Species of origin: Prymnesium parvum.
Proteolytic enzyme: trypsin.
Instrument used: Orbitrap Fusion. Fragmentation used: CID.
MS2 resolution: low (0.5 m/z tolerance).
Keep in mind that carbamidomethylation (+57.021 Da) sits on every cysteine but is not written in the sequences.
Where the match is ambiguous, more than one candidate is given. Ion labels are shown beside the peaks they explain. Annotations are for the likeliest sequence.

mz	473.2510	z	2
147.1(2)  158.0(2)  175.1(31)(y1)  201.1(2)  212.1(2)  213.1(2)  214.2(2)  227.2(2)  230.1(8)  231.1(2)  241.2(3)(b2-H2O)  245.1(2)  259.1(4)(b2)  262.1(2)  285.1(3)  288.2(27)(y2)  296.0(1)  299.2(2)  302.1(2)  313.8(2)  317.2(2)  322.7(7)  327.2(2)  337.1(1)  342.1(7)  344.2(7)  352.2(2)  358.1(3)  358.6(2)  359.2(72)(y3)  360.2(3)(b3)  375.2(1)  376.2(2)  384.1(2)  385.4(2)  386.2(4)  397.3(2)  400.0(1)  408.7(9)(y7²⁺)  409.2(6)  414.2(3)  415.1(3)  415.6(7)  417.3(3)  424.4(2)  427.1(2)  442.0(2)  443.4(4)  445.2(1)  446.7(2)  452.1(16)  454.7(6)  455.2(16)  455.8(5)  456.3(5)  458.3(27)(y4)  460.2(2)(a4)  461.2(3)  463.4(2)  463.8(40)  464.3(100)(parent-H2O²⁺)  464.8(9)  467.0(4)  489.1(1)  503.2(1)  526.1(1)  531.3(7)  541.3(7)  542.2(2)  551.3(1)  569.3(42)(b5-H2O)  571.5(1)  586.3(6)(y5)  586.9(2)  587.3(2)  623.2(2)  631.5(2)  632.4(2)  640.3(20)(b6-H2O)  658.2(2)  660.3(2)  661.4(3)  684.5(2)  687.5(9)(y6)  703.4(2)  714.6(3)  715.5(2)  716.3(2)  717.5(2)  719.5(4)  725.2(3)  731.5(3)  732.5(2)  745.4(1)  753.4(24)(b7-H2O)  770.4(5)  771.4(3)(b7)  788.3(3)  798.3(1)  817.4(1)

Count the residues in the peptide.
The peptide has 8 residues.

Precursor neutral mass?
Mass (neutral) 944.487 Da, computed as (m/z − 1.00728) × 2.

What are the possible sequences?
EETQVAIR
Est. probability: 0.99

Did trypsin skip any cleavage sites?
None were missed.

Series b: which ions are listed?
b2, b3 and b7.

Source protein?
Importin subunit alpha (AB1Y20_021029, A0AB34JKX6), residues 28 to 35.

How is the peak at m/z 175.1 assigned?
Ion: y1. m/z: 175.1. Corresponds to the last residue (R), charge 1+.